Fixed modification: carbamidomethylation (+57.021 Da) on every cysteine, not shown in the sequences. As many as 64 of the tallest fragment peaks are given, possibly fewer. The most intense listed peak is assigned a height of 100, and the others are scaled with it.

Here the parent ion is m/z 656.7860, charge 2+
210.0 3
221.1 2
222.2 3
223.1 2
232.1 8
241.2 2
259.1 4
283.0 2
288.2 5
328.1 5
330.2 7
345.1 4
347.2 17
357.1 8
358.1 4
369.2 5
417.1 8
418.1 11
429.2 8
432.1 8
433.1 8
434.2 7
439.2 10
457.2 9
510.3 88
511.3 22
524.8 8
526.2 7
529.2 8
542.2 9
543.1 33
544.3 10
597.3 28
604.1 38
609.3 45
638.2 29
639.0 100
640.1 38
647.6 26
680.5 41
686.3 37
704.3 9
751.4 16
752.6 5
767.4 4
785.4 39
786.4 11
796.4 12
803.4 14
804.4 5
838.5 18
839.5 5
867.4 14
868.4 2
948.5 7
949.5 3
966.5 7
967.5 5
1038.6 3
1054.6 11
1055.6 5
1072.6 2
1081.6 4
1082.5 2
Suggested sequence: EESESAAVYN(+0.98)GR
Posterior probability: 0.99
Formula: C53H81N15O24
Calculated monoisotopic mass: 1311.5579 Da
Explained intensity: 51%
Cleavages seen: 8 of 11
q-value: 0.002
Protein match: Transcription regulatory protein SNF2 (SNF2, P22082)
Position in protein: 1338-1349
Species: Saccharomyces cerevisiae
Observed mass: 1311.557 Da
Order not fixed by the main ion series: S3-E4, G11-R12
Assigned peaks: y2 (232.1), b2-H2O (241.2), b2 (259.1), b3-H2O (328.1), y3-NH3 (330.2), y3 (347.2), b4-H2O (457.2), y4 (510.3), y4 13C (511.3), y5 (609.3), p-H2O^2+ (647.6), y6 (680.5), b7-H2O (686.3), b7 (704.3), y7 (751.4), y7 13C (752.6), b8-H2O (785.4), b8-H2O 13C (786.4), b8 (803.4), b8 13C (804.4), y8 (838.5), y8 13C (839.5), b9-H2O (948.5), b9 (966.5), y10 (1054.6), y10 13C (1055.6), b10 (1081.6), b10 13C (1082.5)

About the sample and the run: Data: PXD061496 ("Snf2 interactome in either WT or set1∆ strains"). The sample was sourced from Saccharomyces cerevisiae. Sample conditions: material: Snf2-GFP affinity purification; extract: GFP nanobody pull-down, in-gel trypsin digest. The digestion used trypsin. Measurements were performed with Orbitrap Fusion as the instrument. Fragment tolerance: 0.5 m/z.